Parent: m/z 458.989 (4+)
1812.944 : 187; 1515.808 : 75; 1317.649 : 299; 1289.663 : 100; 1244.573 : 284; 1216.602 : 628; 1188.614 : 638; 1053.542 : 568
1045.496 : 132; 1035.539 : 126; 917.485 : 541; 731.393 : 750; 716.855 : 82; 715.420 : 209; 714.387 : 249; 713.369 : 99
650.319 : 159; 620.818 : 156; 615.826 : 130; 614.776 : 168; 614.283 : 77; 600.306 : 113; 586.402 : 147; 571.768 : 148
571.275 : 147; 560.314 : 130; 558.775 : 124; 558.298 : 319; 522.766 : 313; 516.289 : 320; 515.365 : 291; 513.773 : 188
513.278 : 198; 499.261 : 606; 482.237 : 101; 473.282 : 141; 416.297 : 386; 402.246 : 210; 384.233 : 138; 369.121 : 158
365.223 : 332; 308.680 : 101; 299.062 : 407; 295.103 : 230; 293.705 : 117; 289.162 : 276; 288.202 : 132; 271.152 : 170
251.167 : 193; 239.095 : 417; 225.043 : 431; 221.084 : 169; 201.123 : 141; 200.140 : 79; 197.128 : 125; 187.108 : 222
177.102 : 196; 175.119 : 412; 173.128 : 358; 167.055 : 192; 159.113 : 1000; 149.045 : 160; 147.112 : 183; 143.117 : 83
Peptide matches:
1) RNLDVDRPSYTNLNR (firm)
Elemental formula: C76H125N27O26; Theoretical neutral mass: 1831.9289 Da; Share of listed intensity explained: 30%; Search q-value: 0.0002; Protein's organism: Caenorhabditis elegans; Measured neutral mass: 1831.927 Da; Order taken from the database: R1-N2, V5-S9
Ions assigned:
1812.944 : 187 (none); 1515.808 : 75 (none); 1317.649 : 299 (b11); 1289.663 : 100 (a11); 1244.573 : 284 (none); 1216.602 : 628 (b10); 1188.614 : 638 (a10); 1053.542 : 568 (b9)
1045.496 : 132 (none); 1035.539 : 126 (b9-H2O); 917.485 : 541 (none); 731.393 : 750 (none); 716.855 : 82 (none); 715.420 : 209 (none); 714.387 : 249 (none); 713.369 : 99 (none)
650.319 : 159 (b11-H2O++); 620.818 : 156 (none); 615.826 : 130 (none); 614.776 : 168 (none); 614.283 : 77 (none); 600.306 : 113 (y5-NH3); 586.402 : 147 (none); 571.768 : 148 (none)
571.275 : 147 (none); 560.314 : 130 (none); 558.775 : 124 (none); 558.298 : 319 (none); 522.766 : 313 (none); 516.289 : 320 (y4); 515.365 : 291 (none); 513.773 : 188 (none)
513.278 : 198 (none); 499.261 : 606 (b4); 482.237 : 101 (b4-NH3); 473.282 : 141 (none); 416.297 : 386 (none); 402.246 : 210 (y3); 384.233 : 138 (b3); 369.121 : 158 (none)
365.223 : 332 (none); 308.680 : 101 (none); 299.062 : 407 (none); 295.103 : 230 (none); 293.705 : 117 (none); 289.162 : 276 (y2); 288.202 : 132 (none); 271.152 : 170 (b2)
251.167 : 193 (none); 239.095 : 417 (none); 225.043 : 431 (none); 221.084 : 169 (none); 201.123 : 141 (none); 200.140 : 79 (none); 197.128 : 125 (none); 187.108 : 222 (none)
177.102 : 196 (none); 175.119 : 412 (y1); 173.128 : 358 (none); 167.055 : 192 (none); 159.113 : 1000 (none); 149.045 : 160 (none); 147.112 : 183 (none); 143.117 : 83 (none)

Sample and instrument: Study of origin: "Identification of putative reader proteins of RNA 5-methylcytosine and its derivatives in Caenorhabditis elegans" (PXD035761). The biological source of the sample is Caenorhabditis elegans. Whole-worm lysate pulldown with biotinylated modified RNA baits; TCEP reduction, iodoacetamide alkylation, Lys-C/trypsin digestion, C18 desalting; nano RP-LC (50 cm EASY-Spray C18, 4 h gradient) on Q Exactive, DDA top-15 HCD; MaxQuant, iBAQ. Sample conditions: material: whole worm lysate, RNA bait pulldown; time: gravid adult; medium: NGM plates with E. coli HB101. Digestion protease: trypsin. Mass spectrometer used: Q Exactive. Fragment peaks have been charge-reduced to 1+ wherever their charge could be determined.